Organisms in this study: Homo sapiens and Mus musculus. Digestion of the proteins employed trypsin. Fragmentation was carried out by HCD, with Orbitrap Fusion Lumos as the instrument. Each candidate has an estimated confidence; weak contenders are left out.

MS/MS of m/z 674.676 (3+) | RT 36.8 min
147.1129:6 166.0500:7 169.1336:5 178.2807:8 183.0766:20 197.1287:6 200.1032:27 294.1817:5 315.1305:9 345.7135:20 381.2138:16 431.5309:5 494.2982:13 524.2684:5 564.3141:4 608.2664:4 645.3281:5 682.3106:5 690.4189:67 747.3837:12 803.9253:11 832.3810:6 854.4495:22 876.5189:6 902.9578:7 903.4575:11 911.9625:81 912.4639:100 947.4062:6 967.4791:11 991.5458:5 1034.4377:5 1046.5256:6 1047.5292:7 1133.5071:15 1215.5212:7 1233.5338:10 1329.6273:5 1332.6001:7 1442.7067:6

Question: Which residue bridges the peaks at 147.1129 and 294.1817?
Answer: With a residue mass of 147.0684, phenylalanine (F) matches the gap of 147.0688.

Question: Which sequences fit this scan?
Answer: AQDTISRGSDDSVPVISFK
Assignment confidence: secure

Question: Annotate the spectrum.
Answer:
  147.11 y1
  294.18 y2
  381.21 y3
  494.30 y4
  690.42 y6
  345.71 y6++
  876.52 y8
  991.55 y9
  747.38 y14++
  803.93 y15++
  854.45 y16++
  911.96 y17++
  200.10 b2
  315.13 b3
  1233.53 b12
  1332.60 b13
  902.96 y17-H2O++
  903.46 y17-NH3++
  967.48 y18-NH3++
  183.08 b2-NH3
  1215.52 b12-H2O
  608.27 b12-H2O++
  169.13 internal VP-CO
  197.13 internal VP
  912.46 y17++ isotope

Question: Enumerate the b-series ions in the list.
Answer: b2, b3, b12 and b13.

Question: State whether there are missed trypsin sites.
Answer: The peptide has 1, after R7.

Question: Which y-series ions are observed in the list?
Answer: y1, y2, y3, y4, y6, y8, y9, y14, y15, y16 and y17.